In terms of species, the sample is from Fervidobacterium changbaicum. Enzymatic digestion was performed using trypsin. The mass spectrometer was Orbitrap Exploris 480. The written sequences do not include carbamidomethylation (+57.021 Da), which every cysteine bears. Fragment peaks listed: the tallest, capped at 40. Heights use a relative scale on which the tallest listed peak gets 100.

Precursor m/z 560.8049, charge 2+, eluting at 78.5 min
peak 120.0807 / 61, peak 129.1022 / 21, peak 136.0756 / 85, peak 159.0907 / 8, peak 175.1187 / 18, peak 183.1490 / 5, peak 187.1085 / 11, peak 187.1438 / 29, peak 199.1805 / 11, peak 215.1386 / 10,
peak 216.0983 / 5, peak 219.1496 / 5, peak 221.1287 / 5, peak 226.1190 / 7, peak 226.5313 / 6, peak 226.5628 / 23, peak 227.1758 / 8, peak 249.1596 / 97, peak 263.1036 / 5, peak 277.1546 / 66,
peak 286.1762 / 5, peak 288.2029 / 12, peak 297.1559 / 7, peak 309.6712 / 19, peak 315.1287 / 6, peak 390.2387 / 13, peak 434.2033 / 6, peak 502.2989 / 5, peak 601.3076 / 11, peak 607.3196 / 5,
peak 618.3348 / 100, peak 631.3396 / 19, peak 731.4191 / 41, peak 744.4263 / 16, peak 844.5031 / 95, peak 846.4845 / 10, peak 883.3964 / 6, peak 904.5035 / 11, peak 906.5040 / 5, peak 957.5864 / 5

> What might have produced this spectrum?
GAFTIEDVIR
Match probability: 0.99

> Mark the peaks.
120.0807: immonium F, 175.1187: y1, 288.2029: y2, 502.2989: y4, 631.3396: y5, 744.4263: y6
Apparently also in the isolation window: YIILPQAFR (2+, m/z 560.83): 277.1546: b2, 390.2387: b3, 618.3348: y5, 731.4191: y6, 844.5031: y7, 957.5864: y8